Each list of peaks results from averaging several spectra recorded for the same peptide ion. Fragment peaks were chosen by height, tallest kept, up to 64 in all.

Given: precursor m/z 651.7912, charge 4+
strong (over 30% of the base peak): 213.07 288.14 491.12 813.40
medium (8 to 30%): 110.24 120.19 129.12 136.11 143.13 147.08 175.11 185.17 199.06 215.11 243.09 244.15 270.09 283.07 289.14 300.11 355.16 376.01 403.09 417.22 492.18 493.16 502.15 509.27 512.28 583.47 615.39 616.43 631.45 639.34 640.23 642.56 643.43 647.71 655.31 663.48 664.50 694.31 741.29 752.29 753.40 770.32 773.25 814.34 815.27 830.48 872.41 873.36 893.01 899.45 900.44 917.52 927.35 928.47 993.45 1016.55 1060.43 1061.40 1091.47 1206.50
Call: KNEHMTEDM[+15.9949]FC[+57.0215]HEFHLVDLR
Posterior probability: 0.95
Mods: oxidation on M9 and carbamidomethylation on C11 | Elemental formula: C111H166N32O35S3 | Monoisotopic mass: 2603.1355 Da | Intensity explained: 40% | Backbone bonds with an ion: 13 of 19 | Residues whose order the peaks leave open: K1-N2, E3-H4, M5-T6, E7-D8, M9-F10, H12-E13
Peak labels: 175.11 y1; 288.14 y2; 403.09 y3; 502.15 y4; 615.39 y5; 752.29 y6; 899.45 y7; 583.47 y9++; 663.48 y10++; 243.09 b2; 509.27 b4; 741.29 b6; 493.16 b8++; 927.35 b14++; 270.09 y2-H2O; 355.16 b3-NH3; 491.12 b4-H2O; 1206.50 b19-H2O++; 215.11 a2; 640.23 b5 or b10++; 120.19 imm. F; 492.18 b4-H2O isotope; 616.43 y5 isotope; 753.40 y6 isotope

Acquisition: Species sampled: Zea mays. Fragmented using HCD. Expect fragment mass errors of up to 0.5 m/z.